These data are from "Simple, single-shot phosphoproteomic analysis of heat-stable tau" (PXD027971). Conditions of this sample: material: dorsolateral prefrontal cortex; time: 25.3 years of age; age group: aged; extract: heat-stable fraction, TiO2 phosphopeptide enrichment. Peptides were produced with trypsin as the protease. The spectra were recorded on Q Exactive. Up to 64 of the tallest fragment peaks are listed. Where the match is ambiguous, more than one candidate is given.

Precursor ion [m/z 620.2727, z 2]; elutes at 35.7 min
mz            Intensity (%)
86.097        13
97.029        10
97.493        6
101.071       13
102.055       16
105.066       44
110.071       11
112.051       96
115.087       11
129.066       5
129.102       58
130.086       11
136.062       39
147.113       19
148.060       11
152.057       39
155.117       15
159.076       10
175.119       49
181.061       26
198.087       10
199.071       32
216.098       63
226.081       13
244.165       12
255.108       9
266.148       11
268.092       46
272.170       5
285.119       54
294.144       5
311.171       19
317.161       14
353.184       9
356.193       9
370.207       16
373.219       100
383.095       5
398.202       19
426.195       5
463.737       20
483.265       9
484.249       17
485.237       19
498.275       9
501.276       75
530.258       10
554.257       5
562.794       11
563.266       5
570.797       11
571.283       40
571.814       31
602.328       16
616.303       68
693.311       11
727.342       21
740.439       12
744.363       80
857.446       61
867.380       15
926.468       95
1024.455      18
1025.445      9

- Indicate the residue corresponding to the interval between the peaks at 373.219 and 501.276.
  gap=128.057; residue=glutamine (Q); residue mass=128.059

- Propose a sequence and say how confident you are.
  #1 SQS[Phospho]LQDQPTR: 0.99

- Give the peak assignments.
  373.22: y3
926.47: y8-98
744.36: y6
501.28: y4
616.30: y5
216.10: b2
857.45: y7
285.12: b3-98
175.12: y1
571.28: precursor-98^2
199.07: b2-17
727.34: y6-17
463.74: y8-98^2
398.20: b4-98
485.24: LQDQ internal
484.25: y4-17
101.07: imm(Q)
86.10: imm(L/I)
198.09: b2-18
483.27: y4-18
356.19: y3-17
383.10: b3

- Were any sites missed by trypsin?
  No missed cleavages.

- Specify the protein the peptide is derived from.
  Misshapen-like kinase 1 (Mink1, F1LP90, Rattus norvegicus), residues 600 to 609 (not unique: other genes encoding it, 2).